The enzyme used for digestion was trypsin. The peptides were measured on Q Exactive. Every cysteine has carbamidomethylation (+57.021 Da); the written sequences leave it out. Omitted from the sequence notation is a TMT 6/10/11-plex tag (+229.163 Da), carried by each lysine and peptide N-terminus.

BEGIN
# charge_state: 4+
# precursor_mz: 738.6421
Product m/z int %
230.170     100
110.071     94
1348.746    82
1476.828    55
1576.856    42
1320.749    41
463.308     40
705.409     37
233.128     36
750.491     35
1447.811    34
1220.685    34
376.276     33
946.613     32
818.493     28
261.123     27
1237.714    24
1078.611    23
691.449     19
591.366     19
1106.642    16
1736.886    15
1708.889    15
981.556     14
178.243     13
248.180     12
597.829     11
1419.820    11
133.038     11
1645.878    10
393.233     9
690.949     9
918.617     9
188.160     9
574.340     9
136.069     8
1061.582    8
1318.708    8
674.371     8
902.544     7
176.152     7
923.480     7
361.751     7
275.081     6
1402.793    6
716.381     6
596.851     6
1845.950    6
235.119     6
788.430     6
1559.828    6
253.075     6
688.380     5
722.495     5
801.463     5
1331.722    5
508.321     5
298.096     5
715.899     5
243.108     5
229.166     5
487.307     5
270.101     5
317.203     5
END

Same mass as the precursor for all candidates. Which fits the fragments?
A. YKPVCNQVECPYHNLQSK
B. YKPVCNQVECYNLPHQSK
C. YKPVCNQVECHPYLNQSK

C fits best.

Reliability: high, 99%
Identified fragments:
376.276  y1
463.308  y2
591.366  y3
705.409  y4
818.493  y5
981.556  y6
1078.611  y7
393.233  b1
750.491  b2
946.613  b4
1106.642  b5
1220.685  b6
1348.746  b7
1447.811  b8
1576.856  b9
1736.886  b10
574.340  y3-17
688.380  y4-17
801.463  y5-17
1061.582  y7-17
1331.722  b7-17
715.899  b8-17^2
1559.828  b9-17
722.495  a2
918.617  a4
1320.749  a7
1419.820  a8
1708.889  a10
233.128  int. PY-28
235.119  int. HP
243.108  int. NQ
261.123  int. PY
270.101  int. CH-28
275.081  int. CN
298.096  int. CH
110.071  imm. H
230.170  intact tag